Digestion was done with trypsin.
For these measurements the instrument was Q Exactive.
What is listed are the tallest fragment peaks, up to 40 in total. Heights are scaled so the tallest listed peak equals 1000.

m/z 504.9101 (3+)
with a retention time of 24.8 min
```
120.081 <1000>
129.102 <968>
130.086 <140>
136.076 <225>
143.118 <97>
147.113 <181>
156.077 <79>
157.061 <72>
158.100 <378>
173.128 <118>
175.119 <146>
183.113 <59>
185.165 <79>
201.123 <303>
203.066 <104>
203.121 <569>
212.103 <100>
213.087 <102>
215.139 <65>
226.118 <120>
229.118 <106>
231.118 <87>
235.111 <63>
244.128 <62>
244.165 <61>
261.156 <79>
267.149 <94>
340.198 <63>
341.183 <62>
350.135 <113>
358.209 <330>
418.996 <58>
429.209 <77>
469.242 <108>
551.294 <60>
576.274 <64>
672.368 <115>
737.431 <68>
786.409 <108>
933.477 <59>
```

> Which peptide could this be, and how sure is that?
MVSDFFNGKEPNK (firm, 99%)

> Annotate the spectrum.
147.113 y1, 261.156 y2, 358.209 y3, 244.128 y4(2+), 672.368 y6, 786.409 y7, 933.477 y8, 231.118 b2, 129.102 y1-18, 130.086 y1-17, 340.198 y3-18, 341.183 y3-17, 469.242 y4-18, 203.121 a2, 203.066 int SD, 212.103 int PN, 350.135 int SDF, 429.209 int NGKE, 120.081 immonium F

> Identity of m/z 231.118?
You are looking at b2 at m/z 231.118, which corresponds to the first 2 residues (MV), charge 1+.